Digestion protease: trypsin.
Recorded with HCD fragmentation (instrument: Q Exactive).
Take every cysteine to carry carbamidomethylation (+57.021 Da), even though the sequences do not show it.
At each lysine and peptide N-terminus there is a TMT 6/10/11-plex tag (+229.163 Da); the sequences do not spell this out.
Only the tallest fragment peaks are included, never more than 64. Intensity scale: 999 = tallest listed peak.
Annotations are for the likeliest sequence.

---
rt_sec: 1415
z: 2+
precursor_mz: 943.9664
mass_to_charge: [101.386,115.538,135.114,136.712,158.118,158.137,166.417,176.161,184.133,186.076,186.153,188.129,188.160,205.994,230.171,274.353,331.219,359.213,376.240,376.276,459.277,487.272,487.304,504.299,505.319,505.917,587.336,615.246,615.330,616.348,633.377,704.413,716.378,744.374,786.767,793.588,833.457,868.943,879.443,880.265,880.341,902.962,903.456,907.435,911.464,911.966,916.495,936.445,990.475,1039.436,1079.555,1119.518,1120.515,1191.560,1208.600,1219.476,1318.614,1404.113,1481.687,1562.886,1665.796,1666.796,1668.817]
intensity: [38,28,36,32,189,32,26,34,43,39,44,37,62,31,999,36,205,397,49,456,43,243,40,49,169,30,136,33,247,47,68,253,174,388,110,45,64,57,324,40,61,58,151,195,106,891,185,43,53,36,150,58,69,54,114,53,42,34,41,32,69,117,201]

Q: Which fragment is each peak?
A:
- 376.276: y1
- 505.319: y2
- 633.377: y3
- 704.413: y4
- 833.457: y5
- 359.213: b1
- 487.272: b2
- 615.330: b3
- 744.374: b4
- 907.435: b5
- 487.304: y2-H2O
- 616.348: y3-NH3
- 916.495: y6-CH4SO
- 1079.555: y7-CH4SO
- 1208.600: y8-CH4SO
- 990.475: b6-CH4SO
- 1119.518: b7-CH4SO
- 1318.614: b9-CH4SO
- 331.219: a1
- 459.277: a2
- 587.336: a3
- 716.378: a4
- 879.443: a5
- 911.966: prec-CH4SO++
- 230.171: tag ion
- 1120.515: b7-CH4SO iso1

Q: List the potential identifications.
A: EQQEYM(+15.99)EAQEK - confident, 99%

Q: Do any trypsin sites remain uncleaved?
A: Zero.

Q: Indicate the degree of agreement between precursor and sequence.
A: The computed m/z is 943.9639; the error is therefore +2.6 ppm.

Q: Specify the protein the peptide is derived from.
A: Guanylate-binding protein 6 (Gbp6, A0A0G2JDV3), residues 507 to 517; number of other genes with the same peptide: 4.

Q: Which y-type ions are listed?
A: y1, y2, y3, y4 and y5.